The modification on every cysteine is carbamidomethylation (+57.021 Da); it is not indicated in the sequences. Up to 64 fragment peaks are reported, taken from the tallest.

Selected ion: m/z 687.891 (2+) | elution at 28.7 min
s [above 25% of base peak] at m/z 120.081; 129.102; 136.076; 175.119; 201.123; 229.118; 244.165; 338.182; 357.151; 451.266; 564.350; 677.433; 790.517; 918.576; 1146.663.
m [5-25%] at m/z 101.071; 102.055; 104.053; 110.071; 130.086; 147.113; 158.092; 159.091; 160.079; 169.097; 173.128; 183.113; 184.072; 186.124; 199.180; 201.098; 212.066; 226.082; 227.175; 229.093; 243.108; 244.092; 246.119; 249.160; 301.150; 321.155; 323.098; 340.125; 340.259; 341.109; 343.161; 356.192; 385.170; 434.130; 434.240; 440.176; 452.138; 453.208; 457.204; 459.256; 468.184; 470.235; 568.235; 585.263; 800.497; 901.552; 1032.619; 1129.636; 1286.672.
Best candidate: VENNQLIILYR (prob. 0.99)
PTMs: none
Molecular formula: C62H103N17O18
Monoisotopic mass: 1373.7667 Da
Intensity explained: 73%
Precursor neutral mass: 1373.767 Da
Stretches of unproven order: V1-E2
Ion assignments: 101.07 = immonium Q, 102.06 = immonium E, 136.08 = immonium Y, 158.09 = y_1-NH3, 175.12 = y_1, 199.18 = int LI-CO, 201.10 = int NN-CO, 201.12 = a_2, 226.08 = int EN-H2O, 227.18 = int LI, 229.09 = int NN, 229.12 = b_2, 243.11 = int NQ, 244.09 = int EN, 321.16 = y_2-NH3, 338.18 = y_2, 340.26 = int LII, 343.16 = b_3, 356.19 = int NQL, 357.15 = int NNQ, 434.24 = y_3-NH3, 440.18 = b_4-NH3, 451.27 = y_3, 457.20 = b_4, 470.24 = int NNQL, 564.35 = y_4, 568.24 = b_5-NH3, 585.26 = b_5, 677.43 = y_5, 790.52 = y_6, 901.55 = y_7-NH3, 918.58 = y_7, 1032.62 = y_8, 1129.64 = y_9-NH3, 1146.66 = y_9

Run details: Proteins were subjected to digestion with trypsin. Fragment spectra were generated by HCD and measured on Q Exactive.